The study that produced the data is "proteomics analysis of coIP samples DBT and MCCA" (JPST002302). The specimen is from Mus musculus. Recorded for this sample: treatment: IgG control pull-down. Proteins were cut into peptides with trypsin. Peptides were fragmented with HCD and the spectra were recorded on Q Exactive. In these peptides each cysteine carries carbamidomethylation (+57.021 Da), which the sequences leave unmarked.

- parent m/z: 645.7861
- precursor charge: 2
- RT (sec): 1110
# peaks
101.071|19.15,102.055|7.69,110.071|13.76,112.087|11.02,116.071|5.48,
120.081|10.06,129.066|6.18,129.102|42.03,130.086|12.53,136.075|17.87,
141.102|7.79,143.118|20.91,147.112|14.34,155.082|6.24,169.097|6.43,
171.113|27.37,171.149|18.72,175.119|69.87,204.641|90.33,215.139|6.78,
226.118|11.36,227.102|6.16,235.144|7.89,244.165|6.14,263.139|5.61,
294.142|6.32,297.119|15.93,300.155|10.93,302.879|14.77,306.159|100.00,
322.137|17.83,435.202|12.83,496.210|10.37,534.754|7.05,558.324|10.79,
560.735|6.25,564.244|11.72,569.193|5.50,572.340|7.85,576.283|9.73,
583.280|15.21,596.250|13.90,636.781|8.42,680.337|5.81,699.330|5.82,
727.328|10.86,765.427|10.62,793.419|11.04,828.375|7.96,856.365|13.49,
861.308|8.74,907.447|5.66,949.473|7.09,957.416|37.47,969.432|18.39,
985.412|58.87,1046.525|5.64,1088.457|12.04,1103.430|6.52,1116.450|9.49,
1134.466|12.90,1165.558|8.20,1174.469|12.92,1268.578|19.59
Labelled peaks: 175.119 -> y1 +R; 306.159 -> y2 +M; 435.202 -> y3 +E; 564.244 -> y4 +E; 969.432 -> y7 +LYE; 560.735 -> y8(2+) +E[Cation:Na]; 596.250 -> y9(2+) +A; 171.113 -> b2 +VA; 322.137 -> b3 +E[Cation:Na]; 727.328 -> b6 +LYE; 856.365 -> b7 +E; 985.412 -> b8 +E; 1116.450 -> b9 +M; 1103.430 -> y8-17; 1174.469 -> y9-17; 143.118 -> a2; 294.142 -> a3; 699.330 -> a6; 828.375 -> a7; 957.416 -> a8; 1088.457 -> a9; 636.781 -> precursor-18(2+); 102.055 -> immonium E; 112.087 -> immonium R-17; 136.075 -> immonium Y
Proposed sequence: VAELYEEEMR with a sodium ion in place of a proton (+21.982 Da); the site is not settled
ID confidence: fairly high, 90%
From protein: Desmin (Des, P31001)
Protein positions: 150-159
Taxon: Mus musculus
Observed mass: 1289.558 Da